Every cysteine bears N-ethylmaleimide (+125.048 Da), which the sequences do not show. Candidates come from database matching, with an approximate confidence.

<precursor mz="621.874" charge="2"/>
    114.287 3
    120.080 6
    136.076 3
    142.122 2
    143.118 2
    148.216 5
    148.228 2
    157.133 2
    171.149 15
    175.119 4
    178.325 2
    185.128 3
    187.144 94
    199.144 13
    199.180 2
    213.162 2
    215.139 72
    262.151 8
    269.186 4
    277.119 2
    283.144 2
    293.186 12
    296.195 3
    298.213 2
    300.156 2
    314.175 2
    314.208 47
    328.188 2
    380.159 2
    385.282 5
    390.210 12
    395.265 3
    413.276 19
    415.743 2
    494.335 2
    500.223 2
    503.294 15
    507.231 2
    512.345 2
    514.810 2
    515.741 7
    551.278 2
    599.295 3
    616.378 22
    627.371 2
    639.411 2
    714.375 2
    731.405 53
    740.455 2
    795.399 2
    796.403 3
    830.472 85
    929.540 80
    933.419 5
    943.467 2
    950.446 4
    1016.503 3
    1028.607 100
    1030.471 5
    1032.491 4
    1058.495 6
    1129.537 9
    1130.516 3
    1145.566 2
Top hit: TIVVVDLLQSR
Confidence: firm, 99%
PTMs: none
Monoisotopic mass: 1241.7343 Da
Matched intensity: 85%
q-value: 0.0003
Fragment matches:
171.149 → int(VV-CO)
175.119 → y1+
187.144 → a2+
199.144 → int(VV)
213.162 → int(IV)
215.139 → b2+
262.151 → y2+
296.195 → b3-H2O+
298.213 → int(VVV)
314.208 → b3+
328.188 → int(VDL)
385.282 → a4+
390.210 → y3+
395.265 → b4-H2O+
413.276 → b4+
415.743 → y7++
494.335 → b5-H2O+
503.294 → y4+
512.345 → b5+
514.810 → y9++
616.378 → y5+
627.371 → b6+
714.375 → y6-NH3+
731.405 → y6+
740.455 → b7+
830.472 → y7+
929.540 → y8+
1028.607 → y9+

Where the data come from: Species listed for the study: Yarrowia lipolytica and Rhodotorula toruloides. Conditions of this sample: strain: IFO0880; material: cells; method: label-free data-dependent acquisition, Orbitrap Fusion Lumos. The enzyme used for digestion was trypsin. How were the ions fragmented? By HCD.